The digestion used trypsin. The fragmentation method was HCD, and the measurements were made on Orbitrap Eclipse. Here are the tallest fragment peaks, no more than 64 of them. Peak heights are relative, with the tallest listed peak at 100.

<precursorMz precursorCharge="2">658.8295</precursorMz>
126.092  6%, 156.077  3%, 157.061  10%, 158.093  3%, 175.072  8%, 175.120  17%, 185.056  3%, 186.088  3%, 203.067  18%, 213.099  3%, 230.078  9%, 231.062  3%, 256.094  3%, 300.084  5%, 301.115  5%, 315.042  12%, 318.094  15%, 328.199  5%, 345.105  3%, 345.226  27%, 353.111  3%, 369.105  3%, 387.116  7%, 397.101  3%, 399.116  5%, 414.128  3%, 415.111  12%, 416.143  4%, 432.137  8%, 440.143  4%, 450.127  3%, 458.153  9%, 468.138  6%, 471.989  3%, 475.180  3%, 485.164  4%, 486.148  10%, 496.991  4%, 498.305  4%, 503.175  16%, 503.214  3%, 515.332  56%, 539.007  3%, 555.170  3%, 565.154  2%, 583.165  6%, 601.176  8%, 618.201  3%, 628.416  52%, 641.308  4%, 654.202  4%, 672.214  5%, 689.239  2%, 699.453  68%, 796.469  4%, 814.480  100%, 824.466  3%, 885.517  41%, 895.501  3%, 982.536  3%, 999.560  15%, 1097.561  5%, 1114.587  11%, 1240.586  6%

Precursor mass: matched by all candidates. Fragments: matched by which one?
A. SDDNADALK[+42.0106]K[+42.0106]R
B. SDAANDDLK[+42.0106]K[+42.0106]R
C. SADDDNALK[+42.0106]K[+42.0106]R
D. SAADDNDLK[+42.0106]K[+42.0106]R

A - SDDNADALK[+42.0106]K[+42.0106]R. Matched b and y ions per candidate: 15 for A, 7 for B, 7 for C and 5 for D.

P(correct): 0.90
Annotated peaks: 814.48 -> y6+, 699.45 -> y5+, 515.33 -> y3+, 628.42 -> y4+, 885.52 -> y7+, 345.23 -> y2+, 203.07 -> b2+, 175.12 -> y1+, 503.18 -> b5+, 999.56 -> y8+, 318.09 -> b3+, 415.11 -> b4-NH3+, 1114.59 -> y9+, 486.15 -> b5-NH3+, 230.08 -> int. DN, 601.18 -> b6-NH3+, 175.07 -> a2+, 432.14 -> b4+, 126.09 -> immonium K(ac)-NH3, 1097.56 -> y9-NH3+, 301.12 -> int. DNA, 328.20 -> y2-NH3+, 300.08 -> b3-H2O+, 672.21 -> b7-NH3+, 416.14 -> int. DDNA, 498.31 -> y3-NH3+, 796.47 -> y6-H2O+, 485.16 -> b5-H2O+, 982.54 -> y8-NH3+, 158.09 -> y1-NH3+, 414.13 -> b4-H2O+, 618.20 -> b6+, 345.11 -> int. DDN, 185.06 -> b2-H2O+, 475.18 -> a5+, 186.09 -> int. NA, 231.06 -> int. DD, 689.24 -> b7+